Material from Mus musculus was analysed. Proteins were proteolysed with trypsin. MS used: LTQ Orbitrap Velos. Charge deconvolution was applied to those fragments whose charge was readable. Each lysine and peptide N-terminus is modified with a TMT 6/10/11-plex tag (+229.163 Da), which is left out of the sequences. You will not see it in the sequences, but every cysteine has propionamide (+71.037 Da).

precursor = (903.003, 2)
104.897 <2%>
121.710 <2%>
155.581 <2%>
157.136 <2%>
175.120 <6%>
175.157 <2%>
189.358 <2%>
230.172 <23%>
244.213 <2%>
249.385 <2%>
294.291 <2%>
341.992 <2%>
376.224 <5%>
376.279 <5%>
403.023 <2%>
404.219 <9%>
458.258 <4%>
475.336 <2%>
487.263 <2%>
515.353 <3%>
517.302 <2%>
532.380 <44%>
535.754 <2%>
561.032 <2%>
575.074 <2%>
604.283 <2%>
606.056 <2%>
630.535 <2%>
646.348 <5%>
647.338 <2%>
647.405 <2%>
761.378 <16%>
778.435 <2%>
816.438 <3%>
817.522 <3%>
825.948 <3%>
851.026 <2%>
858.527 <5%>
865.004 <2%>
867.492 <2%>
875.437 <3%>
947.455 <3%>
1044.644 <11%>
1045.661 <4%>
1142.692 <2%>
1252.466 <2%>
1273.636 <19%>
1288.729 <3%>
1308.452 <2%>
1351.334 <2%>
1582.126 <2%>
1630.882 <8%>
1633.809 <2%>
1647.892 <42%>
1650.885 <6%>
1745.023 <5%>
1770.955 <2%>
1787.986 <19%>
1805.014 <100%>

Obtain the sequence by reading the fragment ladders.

The precursor's neutral mass is 1803.991 Da, given m/z 903.003 and charge 2+.

The y series goes from the C-terminus, and its starting value is water plus a proton (19.018):
y1 175.120: +156.102 = R
y2 532.380: +357.260 = K(+229.16)
y3 647.405: +115.025 = D
y5 817.522: +170.117 = perhaps A + V, or G + L/I (order unknown)
y7 1044.644: +227.122 = perhaps A + R, or L/I + N, or Q + V (order unknown)
y9 1288.729: +244.085 = perhaps D + E, or M(+15.99) + P (order unknown)
From the last y ion to the intact peptide (MH+): 516.27 = unidentified residues

b ions, from the N-terminus, starting at a proton (1.007):
b1 404.219: +403.212 = C(+71.04) with the terminal +229.16
b2 517.302: +113.083 = L/I
b3 646.348: +129.046 = E
b4 761.378: +115.030 = D
b? 1273.636: +512.258 = unidentified residues
b? 1630.882: +357.246 = K(+229.16)
Beyond the last b ion, up to the whole peptide (MH+, less water): 156.11 = R

Partial sequence: CLED(227.122 Da)(170.117 Da)DKR. L = Leu or Ile.

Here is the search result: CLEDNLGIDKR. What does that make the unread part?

227.122 Da is NL, whose residues add up to 227.127.
170.117 Da is GI, whose residues add up to 170.106.
Total: 1803.992 Da calculated, 1803.991 Da from the precursor.

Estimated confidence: very strong
Peak labels: {"175.120": "y1", "532.380": "y2", "647.405": "y3", "817.522": "y5", "1044.644": "y7", "1288.729": "y9", "404.219": "b1", "517.302": "b2", "646.348": "b3", "761.378": "b4", "1273.636": "b9", "1630.882": "b10", "515.353": "y2-NH3", "376.224": "a1", "1805.014": "precursor", "230.172": "cleaved tag"}